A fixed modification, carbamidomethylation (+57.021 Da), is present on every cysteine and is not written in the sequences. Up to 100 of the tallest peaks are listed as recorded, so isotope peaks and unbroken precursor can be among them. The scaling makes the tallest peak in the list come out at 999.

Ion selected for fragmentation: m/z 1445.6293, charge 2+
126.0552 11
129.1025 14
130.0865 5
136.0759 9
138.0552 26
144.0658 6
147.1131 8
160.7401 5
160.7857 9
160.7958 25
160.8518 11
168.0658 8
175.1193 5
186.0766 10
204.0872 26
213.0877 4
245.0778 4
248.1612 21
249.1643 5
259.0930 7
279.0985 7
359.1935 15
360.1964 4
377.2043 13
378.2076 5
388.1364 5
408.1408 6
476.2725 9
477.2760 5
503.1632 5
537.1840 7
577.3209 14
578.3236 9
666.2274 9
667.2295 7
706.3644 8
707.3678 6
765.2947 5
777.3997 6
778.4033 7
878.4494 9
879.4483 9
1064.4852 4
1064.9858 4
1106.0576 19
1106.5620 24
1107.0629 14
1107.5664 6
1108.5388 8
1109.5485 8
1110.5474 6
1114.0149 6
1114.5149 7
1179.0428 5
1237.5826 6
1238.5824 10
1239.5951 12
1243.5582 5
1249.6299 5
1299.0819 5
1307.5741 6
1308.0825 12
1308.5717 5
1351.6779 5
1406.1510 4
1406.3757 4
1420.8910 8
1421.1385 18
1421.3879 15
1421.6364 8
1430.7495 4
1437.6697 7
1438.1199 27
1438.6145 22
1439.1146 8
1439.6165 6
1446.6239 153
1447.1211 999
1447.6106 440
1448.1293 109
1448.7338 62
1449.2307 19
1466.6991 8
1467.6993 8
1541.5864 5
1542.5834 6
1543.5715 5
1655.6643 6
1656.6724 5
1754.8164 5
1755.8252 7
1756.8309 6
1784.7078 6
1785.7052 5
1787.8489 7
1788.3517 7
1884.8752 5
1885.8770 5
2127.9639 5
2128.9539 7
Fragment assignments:
248.1612	y2+
359.1935	y3-H2O+
577.3209	y5+
129.1025	y1-H2O+
377.2043	y3+
578.3236	y5+ isotope
878.4494	y8+
879.4483	y8+ isotope
666.2274	b5+
136.0759	Imm-Y
476.2725	y4+
706.3644	y6+
1109.5485	y10+ isotope
147.1131	y1+
1108.5388	y10+
279.0985	b2+
667.2295	b5+ isotope
537.1840	b4+
408.1408	b3+
1110.5474	y10+ 2nd isotope
707.3678	y6+ isotope
777.3997	y7+
1237.5826	y11+
765.2947	b6+
378.2076	y3+ isotope
388.1364	internal-EEE
249.1643	y2+ isotope
477.2760	y4+ isotope
503.1632	internal-DEEE
130.0865	y1-NH3+
360.1964	y3-H2O+ isotope
Proposed sequence: YDEEEVNEECKDIETETAETVETK [99%]
Precursor mass error: +7.2 ppm; Matched intensity: 10%; Bond coverage: 15 of 23; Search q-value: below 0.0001; Precursor neutral mass: 2889.244 Da; Stretches of unproven order: Y1-D2, N7-I13, T15-E16

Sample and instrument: Organism: Bombyx mori. Sample conditions: extract: HILIC glycopeptide enrichment, trypsin in-solution digest. Proteins were digested with trypsin. Setup: Q Exactive HF, HCD.